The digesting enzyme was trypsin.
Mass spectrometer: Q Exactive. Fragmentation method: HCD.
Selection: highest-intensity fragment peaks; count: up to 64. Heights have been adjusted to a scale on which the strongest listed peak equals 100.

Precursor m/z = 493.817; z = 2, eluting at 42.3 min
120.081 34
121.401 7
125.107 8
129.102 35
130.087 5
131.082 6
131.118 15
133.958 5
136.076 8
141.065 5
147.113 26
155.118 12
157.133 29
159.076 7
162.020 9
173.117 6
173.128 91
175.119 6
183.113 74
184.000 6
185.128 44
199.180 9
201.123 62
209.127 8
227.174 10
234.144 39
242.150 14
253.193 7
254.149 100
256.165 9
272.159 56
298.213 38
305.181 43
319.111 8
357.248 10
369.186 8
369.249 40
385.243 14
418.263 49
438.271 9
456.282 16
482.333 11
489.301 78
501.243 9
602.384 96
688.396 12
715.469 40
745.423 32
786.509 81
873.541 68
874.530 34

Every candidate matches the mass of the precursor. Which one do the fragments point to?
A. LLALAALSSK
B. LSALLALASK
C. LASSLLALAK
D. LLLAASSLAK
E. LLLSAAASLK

B, i.e. LSALLALASK. Matched b and y ions stand at 6 for A, 12 for B, 5 for C, 5 for D and 5 for E.

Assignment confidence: 0.99
Fragment matches:
ion	m/z
y1-H2O	129.102
y1-NH3	130.087
internal-SA-CO	131.082
internal-SA-H2O	141.065
y1	147.113
internal-AL-CO	157.133
internal-SA	159.076
a2	173.128
b2-H2O	183.113
internal-AL	185.128
internal-LL-CO	199.180
b2	201.123
internal-LL	227.174
y2	234.144
b3-H2O	254.149
internal-ALA	256.165
b3	272.159
internal-ALL	298.213
y3	305.181
a4	357.248
internal-ALLA	369.249
b4	385.243
y4	418.263
y5	489.301
y6	602.384
y7	715.469
y8	786.509
y9	873.541